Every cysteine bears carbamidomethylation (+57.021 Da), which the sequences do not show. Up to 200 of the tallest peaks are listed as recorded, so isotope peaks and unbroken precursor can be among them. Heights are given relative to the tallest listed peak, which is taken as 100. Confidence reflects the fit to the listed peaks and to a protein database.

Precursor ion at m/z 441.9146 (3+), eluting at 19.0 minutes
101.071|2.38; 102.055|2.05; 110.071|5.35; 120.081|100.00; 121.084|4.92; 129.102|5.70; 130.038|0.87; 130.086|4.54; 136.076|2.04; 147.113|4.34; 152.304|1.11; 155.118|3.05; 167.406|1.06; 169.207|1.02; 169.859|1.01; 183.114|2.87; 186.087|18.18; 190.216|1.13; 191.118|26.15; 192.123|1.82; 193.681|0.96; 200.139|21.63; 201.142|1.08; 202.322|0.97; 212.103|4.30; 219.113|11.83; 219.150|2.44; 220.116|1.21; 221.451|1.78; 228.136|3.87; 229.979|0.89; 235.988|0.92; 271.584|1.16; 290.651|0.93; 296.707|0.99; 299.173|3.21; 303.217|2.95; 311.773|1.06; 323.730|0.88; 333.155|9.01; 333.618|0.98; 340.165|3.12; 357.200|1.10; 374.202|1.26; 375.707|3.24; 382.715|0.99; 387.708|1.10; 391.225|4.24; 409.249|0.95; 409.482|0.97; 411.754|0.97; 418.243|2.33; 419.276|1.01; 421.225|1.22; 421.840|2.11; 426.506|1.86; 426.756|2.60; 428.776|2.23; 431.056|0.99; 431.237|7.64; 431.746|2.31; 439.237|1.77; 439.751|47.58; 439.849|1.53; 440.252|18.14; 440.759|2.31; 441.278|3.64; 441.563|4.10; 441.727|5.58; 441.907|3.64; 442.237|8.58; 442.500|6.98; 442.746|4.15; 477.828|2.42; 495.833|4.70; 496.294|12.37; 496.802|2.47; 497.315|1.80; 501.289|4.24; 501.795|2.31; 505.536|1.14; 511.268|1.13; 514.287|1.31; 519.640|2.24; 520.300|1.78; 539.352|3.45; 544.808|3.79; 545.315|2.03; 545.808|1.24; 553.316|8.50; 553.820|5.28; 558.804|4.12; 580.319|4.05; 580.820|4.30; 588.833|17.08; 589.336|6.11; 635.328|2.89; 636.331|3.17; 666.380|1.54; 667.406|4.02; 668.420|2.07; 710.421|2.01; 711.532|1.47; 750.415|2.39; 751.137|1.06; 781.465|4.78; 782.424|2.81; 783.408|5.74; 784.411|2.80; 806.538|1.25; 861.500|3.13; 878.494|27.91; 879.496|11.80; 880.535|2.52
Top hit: FANLPNQVHRK
P(correct): 99%
Mods: none; Molecular formula: C59H94N20O15; Share of listed intensity explained: 70%; Source protein: Septin-2 (SEPTIN2, Q15019); Species: Homo sapiens
Annotated peaks: 120.081: F immonium; 439.751: y7++; 878.494: y7+; 191.118: a2+; 200.139: int NL-CO; 186.087: int AN; 440.252: y7++ isotope; 588.833: y10++; 496.294: y8++; 219.113: b2+; 879.496: y7+ isotope; 333.155: b3+; 553.316: y9++; 431.237: y7-NH3++; 589.336: y10++ isotope; 129.102: y1-H2O+; 110.071: H immonium; 553.820: y9++ isotope; 121.084: F immonium isotope; 130.086: y1-NH3+; 147.113: y1+; 212.103: int PN; 391.225: y6++; 667.406: y5+; 228.136: int NL; 544.808: y9-NH3++; 299.173: int ANL; 340.165: int PNQ; 303.217: y2+; 101.071: Q immonium; 545.315: y9-NH3++ isotope; 192.123: a2+ isotope; 220.116: b2+ isotope; 511.268: b9++; 201.142: int NL-CO isotope; 382.715: y6-NH3++

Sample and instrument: Organism of origin: Homo sapiens. MS2 fragmentation method: HCD.